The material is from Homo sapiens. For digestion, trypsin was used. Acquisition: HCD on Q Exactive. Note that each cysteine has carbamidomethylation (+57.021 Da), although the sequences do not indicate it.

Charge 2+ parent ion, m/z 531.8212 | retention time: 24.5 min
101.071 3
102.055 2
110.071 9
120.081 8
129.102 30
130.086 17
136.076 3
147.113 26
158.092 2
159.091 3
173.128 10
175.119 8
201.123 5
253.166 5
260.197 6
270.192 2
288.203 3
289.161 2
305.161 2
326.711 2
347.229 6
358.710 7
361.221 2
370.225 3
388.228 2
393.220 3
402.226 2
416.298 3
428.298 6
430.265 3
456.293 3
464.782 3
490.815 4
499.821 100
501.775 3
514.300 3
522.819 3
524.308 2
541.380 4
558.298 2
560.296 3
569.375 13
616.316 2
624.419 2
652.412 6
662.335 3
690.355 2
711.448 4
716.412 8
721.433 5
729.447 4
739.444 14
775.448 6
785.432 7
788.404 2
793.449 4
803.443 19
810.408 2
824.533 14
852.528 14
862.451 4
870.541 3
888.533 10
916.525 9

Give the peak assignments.
y1-H2O 129.102, y1-NH3 130.086, y1 147.113, b2-NH3 253.166, y2 260.197, b2 270.192, y3 347.229, b6²⁺ 358.710, b7-H2O²⁺ 393.220, b7²⁺ 402.226, a4 428.298, y4-CH4SO 430.265, b4 456.293, parent-CH4SO²⁺ 499.821, parent-H2O²⁺ 522.819, a5 541.380, b5 569.375, b6-CH4SO 652.412, b6 716.412, y7-CH4SO 729.447, b7-CH4SO 739.444, a7 775.448, b7-H2O 785.432, y7 793.449, b7 803.443, b8-CH4SO 852.528, a8 888.533, b8 916.525

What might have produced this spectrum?
LRSVLM[Oxidation]SLK, 0.99

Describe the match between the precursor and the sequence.
We calculate m/z 531.8206, so the error is +1.1 ppm.

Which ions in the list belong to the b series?
b2, b4, b5, b6, b7 and b8.

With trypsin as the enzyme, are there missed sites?
1, located after R2.

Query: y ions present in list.
y1, y2, y3 and y7.